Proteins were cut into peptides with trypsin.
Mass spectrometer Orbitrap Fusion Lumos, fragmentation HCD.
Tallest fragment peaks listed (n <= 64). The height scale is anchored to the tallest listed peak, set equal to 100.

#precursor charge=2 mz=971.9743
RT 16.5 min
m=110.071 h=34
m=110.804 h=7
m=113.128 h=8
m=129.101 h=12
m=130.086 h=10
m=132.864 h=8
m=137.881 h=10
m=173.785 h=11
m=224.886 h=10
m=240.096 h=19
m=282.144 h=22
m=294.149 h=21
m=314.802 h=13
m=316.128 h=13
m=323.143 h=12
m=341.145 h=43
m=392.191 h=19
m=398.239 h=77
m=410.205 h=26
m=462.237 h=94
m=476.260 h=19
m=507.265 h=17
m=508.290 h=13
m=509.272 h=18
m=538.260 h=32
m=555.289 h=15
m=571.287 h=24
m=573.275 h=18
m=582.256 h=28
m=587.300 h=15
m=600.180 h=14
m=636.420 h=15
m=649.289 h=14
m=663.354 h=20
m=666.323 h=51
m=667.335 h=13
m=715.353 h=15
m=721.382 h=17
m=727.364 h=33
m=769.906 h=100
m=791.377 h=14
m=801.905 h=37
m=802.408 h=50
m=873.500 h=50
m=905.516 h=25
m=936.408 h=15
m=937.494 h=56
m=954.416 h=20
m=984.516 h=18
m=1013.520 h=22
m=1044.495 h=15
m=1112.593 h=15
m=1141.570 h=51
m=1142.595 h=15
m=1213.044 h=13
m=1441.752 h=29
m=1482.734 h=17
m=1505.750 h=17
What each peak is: 294.149 = y2, 462.237 = y4, 937.494 = y8, 1505.750 = y13, 801.905 = y14++, 240.096 = b2, 341.145 = b3, 129.101 = y1-H2O, 130.086 = y1-NH3, 398.239 = y4-CH4SO, 573.275 = y5-NH3, 663.354 = y6-CH4SO, 1441.752 = y13-CH4SO, 769.906 = y14-CH4SO++, 282.144 = internal-PPS, 410.205 = internal-PPSQ, 476.260 = internal-QPLH, 538.260 = internal-PPSQQ, 666.323 = internal-PPSQQQ, 110.071 = H immonium, 802.408 = y14++ isotope
Suggested sequence: (-17.03)-QQTPPSQQQPLHQPAM(+15.99)K
Certainty: probable
Modified residues: cyclisation to pyroglutamate on the N-terminus and oxidation on M16
Elemental formula: C83H131N25O27S
Theoretical neutral mass: 1941.9367 Da
Precursor error: -1.4 ppm
Matched intensity: 55%